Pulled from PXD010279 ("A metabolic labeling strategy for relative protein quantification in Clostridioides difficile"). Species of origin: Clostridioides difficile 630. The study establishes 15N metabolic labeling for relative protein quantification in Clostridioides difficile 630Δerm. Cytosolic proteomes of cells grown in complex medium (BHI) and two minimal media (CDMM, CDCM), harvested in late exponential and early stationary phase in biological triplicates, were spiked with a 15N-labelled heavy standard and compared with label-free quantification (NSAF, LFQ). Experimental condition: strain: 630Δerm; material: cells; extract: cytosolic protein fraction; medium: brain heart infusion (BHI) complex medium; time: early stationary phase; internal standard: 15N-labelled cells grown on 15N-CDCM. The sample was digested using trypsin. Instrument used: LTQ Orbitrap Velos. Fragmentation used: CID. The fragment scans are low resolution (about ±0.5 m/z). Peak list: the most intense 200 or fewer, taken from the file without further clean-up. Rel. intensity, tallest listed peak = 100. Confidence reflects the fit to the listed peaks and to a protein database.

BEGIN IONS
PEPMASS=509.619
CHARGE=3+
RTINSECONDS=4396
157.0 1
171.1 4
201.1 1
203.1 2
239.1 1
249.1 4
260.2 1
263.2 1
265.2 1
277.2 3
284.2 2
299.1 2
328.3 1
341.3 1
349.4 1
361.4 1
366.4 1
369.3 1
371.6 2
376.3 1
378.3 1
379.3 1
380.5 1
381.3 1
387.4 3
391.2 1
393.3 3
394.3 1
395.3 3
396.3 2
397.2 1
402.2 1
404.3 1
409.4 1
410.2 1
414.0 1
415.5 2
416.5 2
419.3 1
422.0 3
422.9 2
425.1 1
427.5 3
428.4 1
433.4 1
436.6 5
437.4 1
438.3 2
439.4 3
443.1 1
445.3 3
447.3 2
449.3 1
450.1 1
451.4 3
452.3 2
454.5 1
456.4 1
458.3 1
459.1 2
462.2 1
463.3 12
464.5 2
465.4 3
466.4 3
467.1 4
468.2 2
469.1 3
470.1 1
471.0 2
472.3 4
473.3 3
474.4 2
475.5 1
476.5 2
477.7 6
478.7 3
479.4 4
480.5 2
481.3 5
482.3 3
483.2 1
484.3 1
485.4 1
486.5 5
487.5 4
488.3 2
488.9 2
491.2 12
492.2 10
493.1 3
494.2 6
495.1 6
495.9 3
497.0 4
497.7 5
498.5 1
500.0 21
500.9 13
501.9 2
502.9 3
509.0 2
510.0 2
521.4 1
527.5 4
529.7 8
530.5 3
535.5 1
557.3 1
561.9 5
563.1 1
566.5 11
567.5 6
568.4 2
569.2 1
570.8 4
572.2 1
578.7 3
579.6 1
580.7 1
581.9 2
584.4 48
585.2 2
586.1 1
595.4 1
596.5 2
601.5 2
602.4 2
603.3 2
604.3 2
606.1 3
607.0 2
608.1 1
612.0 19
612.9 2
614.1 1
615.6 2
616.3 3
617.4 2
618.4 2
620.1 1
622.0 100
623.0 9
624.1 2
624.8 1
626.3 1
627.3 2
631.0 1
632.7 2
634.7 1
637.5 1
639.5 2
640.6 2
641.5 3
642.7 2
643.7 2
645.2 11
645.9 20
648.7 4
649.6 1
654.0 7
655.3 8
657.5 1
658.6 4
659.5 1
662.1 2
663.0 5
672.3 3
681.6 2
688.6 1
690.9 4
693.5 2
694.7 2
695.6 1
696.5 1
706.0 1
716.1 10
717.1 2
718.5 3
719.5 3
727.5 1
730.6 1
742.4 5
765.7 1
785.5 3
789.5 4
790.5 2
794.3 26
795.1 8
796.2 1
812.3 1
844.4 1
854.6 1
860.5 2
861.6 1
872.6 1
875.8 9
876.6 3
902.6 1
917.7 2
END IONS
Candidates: {"SDALVDALSAGPLAVK": "99%"}
Modifications: none | Molecular formula: C67H115N17O23 | Backbone bonds with an ion: 4 of 15 | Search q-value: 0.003 | Taxon: Clostridioides difficile | Stretches of unproven order: S1-A7, S9-A10, P12-K16
Assigned peaks: 527.5 -> y5 | 584.4 -> y6 | 742.4 -> y8 | 672.3 -> b7 | 785.5 -> b8 | 463.3 -> b10-H2O++ | 585.2 -> y6 isotope